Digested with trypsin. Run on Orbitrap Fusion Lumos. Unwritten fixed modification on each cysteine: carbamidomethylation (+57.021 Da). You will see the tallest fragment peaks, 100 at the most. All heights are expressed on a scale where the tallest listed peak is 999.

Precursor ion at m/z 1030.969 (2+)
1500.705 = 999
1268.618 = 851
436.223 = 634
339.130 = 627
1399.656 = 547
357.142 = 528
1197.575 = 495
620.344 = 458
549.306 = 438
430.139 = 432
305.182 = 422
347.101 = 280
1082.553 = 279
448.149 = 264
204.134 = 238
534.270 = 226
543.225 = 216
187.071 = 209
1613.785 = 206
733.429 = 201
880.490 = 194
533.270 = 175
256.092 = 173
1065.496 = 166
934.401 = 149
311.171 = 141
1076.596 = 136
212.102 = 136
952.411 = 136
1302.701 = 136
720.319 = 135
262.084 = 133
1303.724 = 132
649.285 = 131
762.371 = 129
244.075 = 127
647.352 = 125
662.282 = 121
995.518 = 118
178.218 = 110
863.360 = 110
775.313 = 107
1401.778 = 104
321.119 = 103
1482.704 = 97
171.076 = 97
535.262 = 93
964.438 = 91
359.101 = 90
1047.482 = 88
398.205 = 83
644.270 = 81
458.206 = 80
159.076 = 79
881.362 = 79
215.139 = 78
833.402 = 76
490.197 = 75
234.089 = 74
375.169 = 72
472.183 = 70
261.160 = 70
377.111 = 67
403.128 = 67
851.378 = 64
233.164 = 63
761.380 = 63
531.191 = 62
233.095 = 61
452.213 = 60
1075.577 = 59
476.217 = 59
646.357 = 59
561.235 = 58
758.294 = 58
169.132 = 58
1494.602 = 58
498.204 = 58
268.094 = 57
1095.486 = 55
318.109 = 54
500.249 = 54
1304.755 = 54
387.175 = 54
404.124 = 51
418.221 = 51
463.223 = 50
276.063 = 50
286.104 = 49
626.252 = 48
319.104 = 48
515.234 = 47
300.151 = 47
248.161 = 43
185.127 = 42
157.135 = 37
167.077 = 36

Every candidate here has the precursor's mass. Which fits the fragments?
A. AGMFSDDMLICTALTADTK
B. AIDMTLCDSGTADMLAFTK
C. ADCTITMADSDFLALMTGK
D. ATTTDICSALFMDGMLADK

C, which is ADCTITMADSDFLALMTGK.

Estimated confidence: high
Matched peaks: 1500.71 (y(14)) | 1268.62 (y(12)) | 436.22 (y(4)) | 1399.66 (y(13)) | 1197.58 (y(11)) | 620.34 (y(6)) | 549.31 (y(5)) | 430.14 (b(4)-H2O) | 305.18 (y(3)) | 347.10 (b(3)) | 1082.55 (y(10)) | 448.15 (b(4)) | 204.13 (y(2)) | 543.23 (b(5)-H2O) | 187.07 (b(2)) | 1613.79 (y(15)) | 733.43 (y(7)) | 880.49 (y(8)) | 533.27 (y(10)-NH3^2) | 262.08 (int CT) | 244.08 (int CT-H2O) | 662.28 (b(6)) | 995.52 (y(9)) | 775.31 (b(7)-H2O) | 1482.70 (y(14)-H2O) | 359.10 (int DCT-H2O) | 644.27 (b(6)-H2O) | 159.08 (a(2)) | 215.14 (int TI) | 490.20 (int DCTI) | 234.09 (int CT-CO) | 375.17 (int CTI) | 261.16 (int FL) | 377.11 (int DCT) | 233.16 (int FL-CO) | 233.10 (int TM) | 476.22 (int CTIT) | 561.24 (b(5)) | 318.11 (int MAD) | 276.06 (int DC) | 319.10 (a(3)) | 185.13 (int LA) | 157.14 (int LA-CO)